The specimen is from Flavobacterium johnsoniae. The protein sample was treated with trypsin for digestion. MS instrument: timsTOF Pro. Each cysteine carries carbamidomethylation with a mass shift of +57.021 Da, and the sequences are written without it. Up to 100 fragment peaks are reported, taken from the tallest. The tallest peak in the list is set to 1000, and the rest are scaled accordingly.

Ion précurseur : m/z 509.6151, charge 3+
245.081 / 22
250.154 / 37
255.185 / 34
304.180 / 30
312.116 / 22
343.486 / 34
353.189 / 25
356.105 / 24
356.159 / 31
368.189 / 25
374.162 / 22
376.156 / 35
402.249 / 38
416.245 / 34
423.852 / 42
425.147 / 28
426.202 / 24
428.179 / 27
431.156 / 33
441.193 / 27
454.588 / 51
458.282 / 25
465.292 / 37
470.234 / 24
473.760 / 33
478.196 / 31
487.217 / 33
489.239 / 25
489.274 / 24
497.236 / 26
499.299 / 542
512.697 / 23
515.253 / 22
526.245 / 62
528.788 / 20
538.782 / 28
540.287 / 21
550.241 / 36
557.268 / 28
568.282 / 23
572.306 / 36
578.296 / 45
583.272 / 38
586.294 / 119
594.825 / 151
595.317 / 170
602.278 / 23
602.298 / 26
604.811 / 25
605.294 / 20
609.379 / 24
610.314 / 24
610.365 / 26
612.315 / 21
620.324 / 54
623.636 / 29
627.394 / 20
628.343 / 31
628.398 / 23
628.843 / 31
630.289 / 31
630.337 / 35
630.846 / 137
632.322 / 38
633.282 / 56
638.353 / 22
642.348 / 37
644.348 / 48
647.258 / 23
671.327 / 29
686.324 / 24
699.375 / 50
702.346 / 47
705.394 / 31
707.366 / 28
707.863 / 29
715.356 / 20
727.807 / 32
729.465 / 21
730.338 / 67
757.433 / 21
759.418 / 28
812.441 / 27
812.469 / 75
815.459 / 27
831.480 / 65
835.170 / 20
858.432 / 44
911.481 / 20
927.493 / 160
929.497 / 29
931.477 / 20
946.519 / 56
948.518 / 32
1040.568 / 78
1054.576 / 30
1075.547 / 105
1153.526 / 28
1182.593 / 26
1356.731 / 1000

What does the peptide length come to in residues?
Length: 14 residues.

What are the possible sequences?
AVPAIEDGFKPVQR
Estimated confidence: 0.99

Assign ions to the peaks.
402.249 (y3), 499.299 (y4), 250.154 (y4(2+)), 627.394 (y5), 831.480 (y7), 416.245 (y7(2+)), 946.519 (y8), 473.760 (y8(2+)), 1075.547 (y9), 594.825 (y10(2+)), 630.337 (y11(2+)), 1356.731 (y12), 610.365 (y5-17), 757.433 (y6-17), 929.497 (y8-17), 583.272 (int. PAIEDG)

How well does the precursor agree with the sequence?
We calculate m/z 509.6157, so the error is -1.2 ppm.

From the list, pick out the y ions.
y3, y4, y5, y7, y8, y9, y10, y11 and y12.

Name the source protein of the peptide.
Topoisomerase-4 subunit A (SAMN05444388_105220, A0A1M5P390), residues 82 to 95 (not unique: other genes encoding it, 1).

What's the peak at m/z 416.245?
Ion: y7(2+). m/z: 416.245. Corresponds to the last 7 residues (GFKPVQR), charge 2+.